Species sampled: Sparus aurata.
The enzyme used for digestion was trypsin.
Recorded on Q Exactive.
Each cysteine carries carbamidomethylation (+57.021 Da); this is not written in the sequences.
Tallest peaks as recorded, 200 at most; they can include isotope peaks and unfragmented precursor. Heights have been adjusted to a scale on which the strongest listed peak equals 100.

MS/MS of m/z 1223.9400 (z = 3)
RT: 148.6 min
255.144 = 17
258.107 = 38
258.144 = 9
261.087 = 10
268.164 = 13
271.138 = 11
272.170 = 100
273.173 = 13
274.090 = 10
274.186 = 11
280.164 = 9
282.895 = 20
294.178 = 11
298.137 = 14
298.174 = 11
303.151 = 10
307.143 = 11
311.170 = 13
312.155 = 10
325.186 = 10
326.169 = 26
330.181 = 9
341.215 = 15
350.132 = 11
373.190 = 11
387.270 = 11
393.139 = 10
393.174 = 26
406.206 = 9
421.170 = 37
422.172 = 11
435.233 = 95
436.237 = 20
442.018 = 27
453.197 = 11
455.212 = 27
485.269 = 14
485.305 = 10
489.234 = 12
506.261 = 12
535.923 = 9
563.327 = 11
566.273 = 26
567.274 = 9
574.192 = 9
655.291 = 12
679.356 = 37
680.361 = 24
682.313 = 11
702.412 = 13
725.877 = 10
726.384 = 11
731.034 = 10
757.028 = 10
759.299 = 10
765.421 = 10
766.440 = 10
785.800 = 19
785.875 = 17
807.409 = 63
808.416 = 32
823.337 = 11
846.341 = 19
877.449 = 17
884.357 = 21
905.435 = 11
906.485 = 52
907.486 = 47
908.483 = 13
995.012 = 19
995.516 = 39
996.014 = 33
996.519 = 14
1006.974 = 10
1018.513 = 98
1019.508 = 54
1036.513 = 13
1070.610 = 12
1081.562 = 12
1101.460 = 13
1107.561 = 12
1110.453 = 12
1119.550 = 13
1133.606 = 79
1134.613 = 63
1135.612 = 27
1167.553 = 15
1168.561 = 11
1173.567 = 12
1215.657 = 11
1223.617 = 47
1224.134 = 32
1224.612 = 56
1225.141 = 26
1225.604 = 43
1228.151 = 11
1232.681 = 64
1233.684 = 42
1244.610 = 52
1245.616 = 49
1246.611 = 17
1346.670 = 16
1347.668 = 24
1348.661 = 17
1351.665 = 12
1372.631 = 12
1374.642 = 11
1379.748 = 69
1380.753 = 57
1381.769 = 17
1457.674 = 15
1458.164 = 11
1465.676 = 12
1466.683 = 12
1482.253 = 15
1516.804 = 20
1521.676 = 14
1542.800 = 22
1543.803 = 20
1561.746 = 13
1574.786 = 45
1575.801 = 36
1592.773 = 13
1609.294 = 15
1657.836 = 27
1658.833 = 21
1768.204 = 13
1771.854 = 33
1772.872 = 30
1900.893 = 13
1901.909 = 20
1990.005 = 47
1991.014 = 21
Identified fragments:
272.170  y(2)
1018.513  b(9)
435.233  y(3)
1133.606  y(9)
1379.748  y(11)
1232.681  y(10)
1134.613  y(9) M+1
807.409  y(6)
1380.753  y(11) M+1
1019.508  b(9) M+1
1244.610  b(11)
906.485  y(7)
1245.616  b(11) M+1
907.486  y(7) M+1
1233.684  y(10) M+1
258.107  b(3)
421.170  b(4)
679.356  y(5)
1771.854  y(14)
808.416  y(6) M+1
1772.872  y(14) M+1
1135.612  y(9) M+2
455.212  internal EPEV
1657.836  y(13)
566.273  y(4)
326.169  internal PEV
393.174  a(4)
680.361  y(5) M+1
1542.800  y(12)
1658.833  y(13) M+1
1543.803  y(12) M+1
436.237  y(3) M+1
1901.909  y(15) M+1
1246.611  b(11) M+2
255.144  y(2)-NH3
341.215  internal LVQ
485.269  internal IQDK
1900.893  y(15)
273.173  y(2) M+1
908.483  y(7) M+2
655.291  internal PEVEAE
1374.642  y(23)-NH3^2
350.132  internal ADY
1215.657  y(10)-NH3
905.435  b(8)
422.172  b(4) M+1
373.190  internal QLM
453.197  internal PEPE
393.139  internal NDY
1006.974  b(18)^2
567.274  y(4) M+1
Assignment: AADYIQDKLPEPEVEAENDYFVNLVQLMYPR
Match confidence: probable, 90%
Modified residues: none
Molecular formula: C166H249N39O53S
Calculated monoisotopic mass: 3668.7709 Da
Explained intensity: 56%
Bonds covered: 18 of 30
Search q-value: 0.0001
Protein: RNA helicase (IFIH1, A0A671XWD1)
Residues: 90-120
Species: Sparus aurata
Precursor neutral mass: 3668.798 Da
Order not shown by the fragments: A1-D3, I5-K8, P10-E11, P12-A16, N23-L24, P30-R31